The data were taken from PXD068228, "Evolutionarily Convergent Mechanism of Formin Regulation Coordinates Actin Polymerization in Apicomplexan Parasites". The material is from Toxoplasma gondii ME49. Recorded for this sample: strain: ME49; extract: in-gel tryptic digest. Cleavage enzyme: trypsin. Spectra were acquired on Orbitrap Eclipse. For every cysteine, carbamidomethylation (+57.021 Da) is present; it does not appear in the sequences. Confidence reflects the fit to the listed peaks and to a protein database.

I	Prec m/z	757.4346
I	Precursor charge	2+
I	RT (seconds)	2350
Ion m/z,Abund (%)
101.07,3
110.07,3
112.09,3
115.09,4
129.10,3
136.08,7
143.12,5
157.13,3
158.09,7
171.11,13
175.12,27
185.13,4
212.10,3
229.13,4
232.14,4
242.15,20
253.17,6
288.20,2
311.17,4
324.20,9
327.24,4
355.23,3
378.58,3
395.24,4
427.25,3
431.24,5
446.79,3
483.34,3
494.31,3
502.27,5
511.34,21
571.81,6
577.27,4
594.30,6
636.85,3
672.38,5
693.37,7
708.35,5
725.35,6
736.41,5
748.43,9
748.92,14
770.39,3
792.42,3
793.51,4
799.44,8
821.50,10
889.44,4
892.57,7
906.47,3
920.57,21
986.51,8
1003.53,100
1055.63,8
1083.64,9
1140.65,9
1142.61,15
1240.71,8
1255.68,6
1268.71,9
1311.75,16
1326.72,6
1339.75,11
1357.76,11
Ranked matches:
* VAALRPNVVYGQAR (confidence 0.99)
Modifications: none
Elemental formula: C67H112N22O18
Calculated mass: 1512.8525 Da
Mass error: +1.4 ppm
Bond coverage: 12 of 13
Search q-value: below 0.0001
Neutral mass: 1512.855 Da
What each peak is: 101.07 immonium Q, 112.09 immonium R-NH3, 136.08 immonium Y, 143.12 a2, 157.13 int(AL-CO), 158.09 y1-NH3, 171.11 b2, 175.12 y1, 185.13 int(AL), 212.10 int(PN), 229.13 y2-NH3, 242.15 b3, 311.17 int(PNV), 327.24 a4, 355.23 b4, 431.24 y4, 494.31 b5-NH3, 502.27 y9++, 511.34 b5, 571.81 y10-NH3++, 577.27 y5-NH3, 594.30 y5, 636.85 y11++, 672.38 y12++, 693.37 y6, 748.43 precursor-H2O++, 748.92 precursor-NH3++, 792.42 y7, 821.50 b8, 889.44 y8-NH3, 892.57 a9, 906.47 y8, 920.57 b9, 986.51 y9-NH3, 1003.53 y9, 1055.63 a10, 1083.64 b10, 1140.65 b11, 1142.61 y10-NH3, 1240.71 a12, 1255.68 y11-NH3, 1268.71 b12, 1311.75 a13, 1326.72 y12-NH3, 1339.75 b13